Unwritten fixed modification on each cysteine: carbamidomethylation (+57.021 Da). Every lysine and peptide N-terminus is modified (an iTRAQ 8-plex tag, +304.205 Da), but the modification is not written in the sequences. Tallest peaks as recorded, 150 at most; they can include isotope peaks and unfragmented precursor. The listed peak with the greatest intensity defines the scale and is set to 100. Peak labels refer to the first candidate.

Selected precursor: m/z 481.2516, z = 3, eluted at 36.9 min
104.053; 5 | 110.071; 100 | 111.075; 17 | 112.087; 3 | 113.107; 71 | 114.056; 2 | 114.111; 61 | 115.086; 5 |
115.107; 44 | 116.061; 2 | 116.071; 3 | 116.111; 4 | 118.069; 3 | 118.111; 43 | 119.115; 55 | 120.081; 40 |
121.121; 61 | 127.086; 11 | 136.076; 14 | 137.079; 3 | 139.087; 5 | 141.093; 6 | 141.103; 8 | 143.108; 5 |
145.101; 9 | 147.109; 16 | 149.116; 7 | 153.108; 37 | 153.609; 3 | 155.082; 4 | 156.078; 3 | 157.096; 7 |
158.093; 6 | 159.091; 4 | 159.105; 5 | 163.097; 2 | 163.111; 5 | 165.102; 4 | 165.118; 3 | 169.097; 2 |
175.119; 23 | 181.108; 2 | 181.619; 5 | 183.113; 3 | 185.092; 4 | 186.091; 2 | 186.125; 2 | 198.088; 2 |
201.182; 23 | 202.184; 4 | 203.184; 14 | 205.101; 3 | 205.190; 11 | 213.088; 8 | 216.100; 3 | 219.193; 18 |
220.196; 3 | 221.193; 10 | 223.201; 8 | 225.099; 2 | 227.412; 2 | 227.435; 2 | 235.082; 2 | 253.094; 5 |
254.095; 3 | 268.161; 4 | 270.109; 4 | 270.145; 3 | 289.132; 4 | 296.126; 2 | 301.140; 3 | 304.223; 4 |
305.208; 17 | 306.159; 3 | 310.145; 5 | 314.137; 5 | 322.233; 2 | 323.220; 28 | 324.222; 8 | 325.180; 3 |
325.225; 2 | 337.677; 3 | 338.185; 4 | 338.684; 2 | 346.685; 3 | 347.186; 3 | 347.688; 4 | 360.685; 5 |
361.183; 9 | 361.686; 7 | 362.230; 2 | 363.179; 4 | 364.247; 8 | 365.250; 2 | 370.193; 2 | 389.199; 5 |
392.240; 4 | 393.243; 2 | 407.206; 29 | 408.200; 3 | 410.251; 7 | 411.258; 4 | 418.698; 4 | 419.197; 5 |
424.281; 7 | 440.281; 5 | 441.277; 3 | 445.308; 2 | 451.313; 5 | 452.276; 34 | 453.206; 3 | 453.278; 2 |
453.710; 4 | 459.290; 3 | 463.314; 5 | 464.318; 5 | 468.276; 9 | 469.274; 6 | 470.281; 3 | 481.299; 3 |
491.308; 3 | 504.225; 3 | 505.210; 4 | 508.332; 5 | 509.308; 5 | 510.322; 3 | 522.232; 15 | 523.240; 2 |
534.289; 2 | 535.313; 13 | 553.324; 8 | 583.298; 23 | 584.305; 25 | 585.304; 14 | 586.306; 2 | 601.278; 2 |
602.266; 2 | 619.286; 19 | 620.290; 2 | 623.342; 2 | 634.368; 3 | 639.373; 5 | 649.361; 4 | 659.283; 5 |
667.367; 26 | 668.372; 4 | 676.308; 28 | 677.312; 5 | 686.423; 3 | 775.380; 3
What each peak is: 175.119: y1 +R | 306.159: y2 +M | 407.206: y3 +T | 522.232: y4 +D | 619.286: y5 +P | 310.145: y5²⁺ | 676.308: y6 +G | 775.380: y7 +V | 452.276: b1 +F | 553.324: b2 +T | 667.367: b3 +N | 158.093: y1-NH3 | 289.132: y2-NH3 | 389.199: y3-H2O | 504.225: y4-H2O | 505.210: y4-NH3 | 601.278: y5-H2O | 602.266: y5-NH3 | 301.140: y5-H2O²⁺ | 659.283: y6-NH3 | 535.313: b2-H2O | 649.361: b3-H2O | 424.281: a1 | 639.373: a3 | 270.109: int. GPD | 296.126: int. PDT-H2O | 314.137: int. PDT | 104.053: imm. M | 112.087: imm. R-NH3 | 113.107: tag reporter | 114.111: tag reporter | 115.107: tag reporter | 116.111: tag reporter | 118.111: tag reporter | 119.115: tag reporter | 121.121: tag reporter | 453.278: b1+i | 523.240: y4+i | 620.290: y5+i | 668.372: b3+i | 677.312: y6+i
Peptide: FTNVGPDTMR
Confidence: very strong
Molecular formula: C55[13C]7H100N17[15N]O19S
Error: -0.6 ppm
Intensity explained: 45%
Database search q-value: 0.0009
Source protein: Fibronectin (FN1, A0A8C2PDG4)
Residues: 1408-1417
Measured neutral mass: 1440.733 Da
Stretches of unproven order: none

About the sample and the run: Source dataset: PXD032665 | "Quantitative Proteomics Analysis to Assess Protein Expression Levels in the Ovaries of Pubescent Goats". The sample was taken from Capra hircus. Conditions of this sample: strain: Anhui white goat; material: ovary; itraq mix: prepubertal and pubertal ovaries. Peptides were produced with trypsin as the protease. Instrument for these spectra: Q Exactive HF.